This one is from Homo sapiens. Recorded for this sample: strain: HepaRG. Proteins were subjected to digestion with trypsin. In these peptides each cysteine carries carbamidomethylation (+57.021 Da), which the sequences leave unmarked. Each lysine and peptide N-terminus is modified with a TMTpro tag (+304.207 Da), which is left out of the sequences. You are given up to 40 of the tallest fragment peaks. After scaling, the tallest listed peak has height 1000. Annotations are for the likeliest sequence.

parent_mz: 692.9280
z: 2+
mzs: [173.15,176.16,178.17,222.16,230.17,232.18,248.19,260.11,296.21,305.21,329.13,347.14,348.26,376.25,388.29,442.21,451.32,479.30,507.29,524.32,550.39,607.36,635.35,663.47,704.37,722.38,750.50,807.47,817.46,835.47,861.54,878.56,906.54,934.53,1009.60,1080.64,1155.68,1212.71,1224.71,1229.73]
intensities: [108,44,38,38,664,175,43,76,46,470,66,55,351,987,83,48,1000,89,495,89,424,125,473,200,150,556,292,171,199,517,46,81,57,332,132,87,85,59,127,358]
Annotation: 260.11 internal-MQ, 305.21 whole tag, 329.13 internal-MQS-H2O, 347.14 internal-MQS, 348.26 a1, 376.25 b1, 451.32 y1, 479.30 a2, 507.29 b2, 550.39 y2, 607.36 a3, 635.35 b3, 663.47 y3, 704.37 b4-H2O, 722.38 b4, 750.50 y4, 807.47 a5, 817.46 b5-H2O, 835.47 b5, 861.54 y5-NH3, 878.56 y5, 906.54 a6, 934.53 b6, 1009.60 y6
Proposed peptide: AMQSLVK (confident, 99%)
Chemical formula: C49[13C]14H111N11[15N]4O16S
Calculated monoisotopic mass: 1383.8405 Da
Precursor error: +0.7 ppm
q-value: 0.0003
From protein: Charged multivesicular body protein 3 (CHMP3, Q9Y3E7)
Residues: 113-119
Precursor neutral mass: 1383.841 Da
Residues the ladder does not order: none